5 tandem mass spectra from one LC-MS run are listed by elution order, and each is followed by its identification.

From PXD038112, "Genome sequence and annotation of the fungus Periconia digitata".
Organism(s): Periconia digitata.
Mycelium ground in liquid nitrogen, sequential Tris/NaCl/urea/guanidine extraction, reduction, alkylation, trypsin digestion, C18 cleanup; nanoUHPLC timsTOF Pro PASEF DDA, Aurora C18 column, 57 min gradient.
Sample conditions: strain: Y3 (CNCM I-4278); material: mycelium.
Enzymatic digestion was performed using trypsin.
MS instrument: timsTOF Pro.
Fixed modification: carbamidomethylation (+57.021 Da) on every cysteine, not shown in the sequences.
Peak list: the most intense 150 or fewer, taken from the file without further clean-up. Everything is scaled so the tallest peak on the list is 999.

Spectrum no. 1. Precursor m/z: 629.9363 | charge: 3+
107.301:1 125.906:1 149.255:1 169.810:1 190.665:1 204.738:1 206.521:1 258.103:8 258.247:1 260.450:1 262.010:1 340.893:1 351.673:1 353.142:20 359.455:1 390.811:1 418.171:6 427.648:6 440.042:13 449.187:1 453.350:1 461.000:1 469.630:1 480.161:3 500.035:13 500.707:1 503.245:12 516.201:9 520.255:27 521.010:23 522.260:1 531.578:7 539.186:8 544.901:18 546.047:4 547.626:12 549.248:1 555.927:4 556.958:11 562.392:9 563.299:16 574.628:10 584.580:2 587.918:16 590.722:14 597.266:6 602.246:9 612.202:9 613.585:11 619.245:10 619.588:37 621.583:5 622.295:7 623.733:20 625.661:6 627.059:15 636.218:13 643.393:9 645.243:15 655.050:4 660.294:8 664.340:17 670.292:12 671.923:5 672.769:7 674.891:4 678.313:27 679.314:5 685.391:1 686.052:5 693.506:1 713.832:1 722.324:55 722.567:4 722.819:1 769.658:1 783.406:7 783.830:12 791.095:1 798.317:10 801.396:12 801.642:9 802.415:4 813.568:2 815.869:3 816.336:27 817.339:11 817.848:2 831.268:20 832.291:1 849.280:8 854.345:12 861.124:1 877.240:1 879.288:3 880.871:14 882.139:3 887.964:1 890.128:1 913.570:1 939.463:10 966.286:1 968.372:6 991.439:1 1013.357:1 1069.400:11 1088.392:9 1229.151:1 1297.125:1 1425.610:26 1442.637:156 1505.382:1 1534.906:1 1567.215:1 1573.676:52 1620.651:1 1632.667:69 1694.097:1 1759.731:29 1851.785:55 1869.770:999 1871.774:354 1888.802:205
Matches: {"QEGMSNSDTHHTSEISK": "90%"}
Elemental formula: C74H118N24O32S; Theoretical neutral mass: 1886.8065 Da; Error: -10.3 ppm; Bonds covered: 9 of 16; Taxon: Periconia digitata; Neutral mass: 1886.787 Da
Peak identities: 563.299 = y5; 664.340 = y6; 801.396 = y7; 520.255 = y9 2+; 678.313 = y12 2+; 1442.637 = y13; 1573.676 = y14; 1759.731 = y16; 258.103 = b2; 849.280 = b8; 1425.610 = y13-NH3; 1069.400 = b10-H2O

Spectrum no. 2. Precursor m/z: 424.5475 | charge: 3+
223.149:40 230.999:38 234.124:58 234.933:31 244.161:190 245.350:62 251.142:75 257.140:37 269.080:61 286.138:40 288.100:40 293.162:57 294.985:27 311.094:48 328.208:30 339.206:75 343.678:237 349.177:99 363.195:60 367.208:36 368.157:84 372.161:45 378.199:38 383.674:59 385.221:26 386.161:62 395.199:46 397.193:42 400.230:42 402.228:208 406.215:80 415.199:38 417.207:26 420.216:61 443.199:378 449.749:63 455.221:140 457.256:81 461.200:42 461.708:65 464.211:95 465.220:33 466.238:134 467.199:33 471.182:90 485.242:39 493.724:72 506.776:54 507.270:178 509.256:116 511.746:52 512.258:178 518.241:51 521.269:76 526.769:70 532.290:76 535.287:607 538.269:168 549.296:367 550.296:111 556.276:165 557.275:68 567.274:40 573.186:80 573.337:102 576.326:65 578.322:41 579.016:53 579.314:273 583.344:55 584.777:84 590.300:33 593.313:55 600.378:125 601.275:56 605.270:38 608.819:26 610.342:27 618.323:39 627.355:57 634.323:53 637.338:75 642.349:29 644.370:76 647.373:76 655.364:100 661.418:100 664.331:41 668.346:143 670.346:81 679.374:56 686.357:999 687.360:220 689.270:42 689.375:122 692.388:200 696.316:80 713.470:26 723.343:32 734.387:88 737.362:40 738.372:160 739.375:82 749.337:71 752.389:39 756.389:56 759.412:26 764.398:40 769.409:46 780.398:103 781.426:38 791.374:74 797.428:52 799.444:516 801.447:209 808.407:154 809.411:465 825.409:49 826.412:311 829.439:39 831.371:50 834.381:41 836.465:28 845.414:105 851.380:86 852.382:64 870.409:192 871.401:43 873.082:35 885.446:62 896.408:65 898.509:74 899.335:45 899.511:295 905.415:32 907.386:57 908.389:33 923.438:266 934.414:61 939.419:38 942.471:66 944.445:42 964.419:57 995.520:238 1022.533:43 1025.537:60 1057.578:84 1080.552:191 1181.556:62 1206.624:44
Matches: {"SDGNVIHFSAPK": "99%"}
Elemental formula: C56H86N16O18; Theoretical neutral mass: 1270.6306 Da; Error: -7.8 ppm; Bonds covered: 8 of 11; Taxon: Periconia digitata; Neutral mass: 1270.621 Da
Peak identities: 244.161 = y2; 402.228 = y4; 549.296 = y5; 686.357 = y6; 343.678 = y6 2+; 799.444 = y7; 898.509 = y8; 449.749 = y8 2+; 506.776 = y9 2+; 535.287 = y10 2+; 723.343 = b7; 870.409 = b8; 668.346 = y6-H2O; 781.426 = y7-H2O; 995.520 = y9-NH3; 526.769 = y10-NH3 2+; 939.419 = b9-H2O; 372.161 = internal-HFS; 386.161 = internal-DGNV; 443.199 = internal-HFSA; 485.242 = internal-IHFS; 550.296 = y5 13C; 687.360 = y6 13C

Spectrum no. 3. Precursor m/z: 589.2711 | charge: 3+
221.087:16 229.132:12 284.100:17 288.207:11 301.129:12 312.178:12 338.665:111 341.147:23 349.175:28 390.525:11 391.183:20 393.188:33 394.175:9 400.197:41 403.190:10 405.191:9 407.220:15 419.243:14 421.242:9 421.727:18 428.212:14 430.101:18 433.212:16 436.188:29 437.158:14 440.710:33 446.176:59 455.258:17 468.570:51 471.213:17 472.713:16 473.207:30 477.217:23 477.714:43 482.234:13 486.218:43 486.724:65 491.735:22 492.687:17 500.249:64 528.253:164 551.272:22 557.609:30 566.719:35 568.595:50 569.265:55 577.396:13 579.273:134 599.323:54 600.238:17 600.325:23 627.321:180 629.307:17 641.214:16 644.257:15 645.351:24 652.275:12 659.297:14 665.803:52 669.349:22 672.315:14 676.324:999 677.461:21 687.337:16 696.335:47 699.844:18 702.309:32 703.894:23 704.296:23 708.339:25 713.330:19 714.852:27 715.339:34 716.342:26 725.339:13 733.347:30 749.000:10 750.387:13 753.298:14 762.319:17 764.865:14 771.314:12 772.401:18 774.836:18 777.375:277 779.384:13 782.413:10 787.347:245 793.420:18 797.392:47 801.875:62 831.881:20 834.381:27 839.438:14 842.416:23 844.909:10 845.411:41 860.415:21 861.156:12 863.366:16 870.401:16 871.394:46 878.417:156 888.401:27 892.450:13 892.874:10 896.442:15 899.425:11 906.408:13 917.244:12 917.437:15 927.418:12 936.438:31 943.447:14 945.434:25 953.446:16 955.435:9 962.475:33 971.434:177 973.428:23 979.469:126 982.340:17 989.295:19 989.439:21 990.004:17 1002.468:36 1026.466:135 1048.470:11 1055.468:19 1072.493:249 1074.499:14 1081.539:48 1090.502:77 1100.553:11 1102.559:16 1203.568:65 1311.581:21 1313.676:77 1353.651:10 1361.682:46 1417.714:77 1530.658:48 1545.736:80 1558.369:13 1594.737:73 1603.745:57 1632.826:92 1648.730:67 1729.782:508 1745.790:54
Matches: {"YHVQVCTTTPCMLR": "99%"}
Elemental formula: C74H120N22O22S3; Theoretical neutral mass: 1764.8110 Da; Error: -11.0 ppm; Bonds covered: 12 of 13; Taxon: Periconia digitata; Neutral mass: 1764.791 Da
Peak identities: 288.207 = y2; 419.243 = y3; 579.273 = y4; 676.324 = y5; 338.665 = y5 2+; 777.375 = y6; 878.417 = y7; 979.469 = y8; 733.347 = y12 2+; 801.875 = y13 2+; 301.129 = b2; 400.197 = b3; 528.253 = b4; 627.321 = b5; 787.347 = b6; 394.175 = b6 2+; 888.401 = b7; 989.439 = b8; 1090.502 = b9; 659.297 = y5-NH3; 860.415 = y7-H2O; 870.401 = b7-H2O; 436.188 = b7-NH3 2+; 971.434 = b8-H2O; 486.218 = b8-H2O 2+; 486.724 = b8-NH3 2+; 1072.493 = b9-H2O; 599.323 = a5; 600.325 = a5 13C

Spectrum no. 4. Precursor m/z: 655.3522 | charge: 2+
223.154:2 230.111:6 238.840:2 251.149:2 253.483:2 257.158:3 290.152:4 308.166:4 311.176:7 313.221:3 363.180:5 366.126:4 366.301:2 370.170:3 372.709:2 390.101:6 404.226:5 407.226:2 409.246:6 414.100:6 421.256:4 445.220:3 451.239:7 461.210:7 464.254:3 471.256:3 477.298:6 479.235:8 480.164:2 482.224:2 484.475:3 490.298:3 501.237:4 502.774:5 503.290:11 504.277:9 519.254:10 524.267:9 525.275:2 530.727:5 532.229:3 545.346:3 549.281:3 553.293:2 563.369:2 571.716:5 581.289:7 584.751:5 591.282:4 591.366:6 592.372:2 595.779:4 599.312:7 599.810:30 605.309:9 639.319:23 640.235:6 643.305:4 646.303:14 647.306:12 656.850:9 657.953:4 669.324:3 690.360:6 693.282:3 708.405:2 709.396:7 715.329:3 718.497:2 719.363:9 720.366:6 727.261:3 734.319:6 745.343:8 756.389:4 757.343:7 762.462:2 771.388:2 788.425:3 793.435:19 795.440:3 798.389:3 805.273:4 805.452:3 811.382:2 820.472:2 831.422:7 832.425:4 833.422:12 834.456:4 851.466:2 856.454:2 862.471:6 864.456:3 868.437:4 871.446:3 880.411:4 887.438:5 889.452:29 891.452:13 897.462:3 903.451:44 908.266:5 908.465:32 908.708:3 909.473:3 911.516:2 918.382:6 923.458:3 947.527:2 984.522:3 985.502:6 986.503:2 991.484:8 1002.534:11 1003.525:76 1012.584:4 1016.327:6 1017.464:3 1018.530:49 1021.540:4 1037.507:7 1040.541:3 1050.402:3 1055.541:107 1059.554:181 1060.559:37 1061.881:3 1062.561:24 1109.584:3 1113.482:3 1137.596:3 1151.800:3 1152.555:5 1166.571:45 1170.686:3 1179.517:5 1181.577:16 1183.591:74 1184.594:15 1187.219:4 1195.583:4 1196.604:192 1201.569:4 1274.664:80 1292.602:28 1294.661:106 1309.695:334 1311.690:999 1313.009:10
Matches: {"IHGLGLQEVGMR": "90%"}
Elemental formula: C56H96N18O16S; Theoretical neutral mass: 1308.6972 Da; Error: -5.6 ppm; Bonds covered: 8 of 11; Taxon: Periconia digitata; Neutral mass: 1308.690 Da
Peak identities: 363.180 = y3; 591.282 = y5; 719.363 = y6; 889.452 = y8; 1002.534 = y9; 1059.554 = y10; 1196.604 = y11; 251.149 = b2; 308.166 = b3; 421.256 = b4; 591.366 = b6; 947.527 = b9; 502.774 = b10 2+; 445.220 = y4-NH3; 871.446 = y8-H2O; 984.522 = y9-H2O; 985.502 = y9-NH3; 831.422 = b8-NH3; 223.154 = a2; 563.369 = a6; 592.372 = b6 13C; 720.366 = y6 13C; 832.425 = b8-NH3 13C; 986.503 = y9-NH3 13C; 1060.559 = y10 13C

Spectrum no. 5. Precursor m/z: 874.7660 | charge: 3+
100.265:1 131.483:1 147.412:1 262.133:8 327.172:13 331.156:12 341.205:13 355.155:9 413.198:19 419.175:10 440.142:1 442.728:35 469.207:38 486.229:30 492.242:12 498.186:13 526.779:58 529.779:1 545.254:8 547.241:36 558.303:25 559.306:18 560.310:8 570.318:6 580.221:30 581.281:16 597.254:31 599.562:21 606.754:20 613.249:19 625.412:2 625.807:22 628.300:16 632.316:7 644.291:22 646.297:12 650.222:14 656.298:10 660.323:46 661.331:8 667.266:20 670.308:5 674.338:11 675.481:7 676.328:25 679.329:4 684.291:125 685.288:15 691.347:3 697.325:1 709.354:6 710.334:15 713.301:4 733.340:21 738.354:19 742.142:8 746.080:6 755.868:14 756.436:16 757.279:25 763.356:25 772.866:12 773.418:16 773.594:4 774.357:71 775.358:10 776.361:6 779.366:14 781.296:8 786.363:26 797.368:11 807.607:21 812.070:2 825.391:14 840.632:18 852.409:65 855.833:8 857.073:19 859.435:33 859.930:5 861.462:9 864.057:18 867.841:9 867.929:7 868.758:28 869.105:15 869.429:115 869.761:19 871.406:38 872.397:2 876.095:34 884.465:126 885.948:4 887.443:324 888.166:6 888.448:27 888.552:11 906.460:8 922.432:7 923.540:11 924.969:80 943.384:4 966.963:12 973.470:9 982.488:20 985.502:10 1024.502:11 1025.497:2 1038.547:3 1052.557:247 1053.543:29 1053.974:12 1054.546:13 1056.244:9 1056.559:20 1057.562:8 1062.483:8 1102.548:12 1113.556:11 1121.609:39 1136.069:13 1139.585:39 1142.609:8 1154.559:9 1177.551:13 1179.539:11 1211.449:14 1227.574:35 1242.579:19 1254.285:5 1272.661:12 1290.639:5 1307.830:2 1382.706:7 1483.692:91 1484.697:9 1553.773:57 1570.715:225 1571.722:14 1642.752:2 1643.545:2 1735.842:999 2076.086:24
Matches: {"TDTTQLNIPAGENQSPAPIDPSIDK": "90%"}
Elemental formula: C111H180N30O43; Theoretical neutral mass: 2621.2821 Da; Error: -2.2 ppm; Bonds covered: 11 of 24; Taxon: Periconia digitata; Neutral mass: 2621.276 Da
Peak identities: 674.338 = y6; 884.465 = y8; 1052.557 = y10; 526.779 = y10 2+; 1139.585 = y11; 691.347 = y13 2+; 755.868 = y14 2+; 1735.842 = y17; 924.969 = y18 2+; 2076.086 = y20; 1038.547 = y20 2+; 1102.548 = y21 2+; 419.175 = b4; 547.241 = b5; 660.323 = b6; 774.357 = b7; 887.443 = b8; 1483.692 = b14; 1570.715 = b15; 625.807 = y12-NH3 2+; 859.435 = y17-H2O 2+; 973.470 = y19-NH3 2+; 869.429 = b8-H2O; 868.758 = parent-H2O 3+; 869.105 = parent-NH3 3+; 413.198 = internal-IDPS; 661.331 = b6 13C; 775.358 = b7 13C; 776.361 = b7 13C2; 859.930 = y17-H2O 2+ 13C; 888.448 = b8 13C; 1484.697 = b14 13C; 1571.722 = b15 13C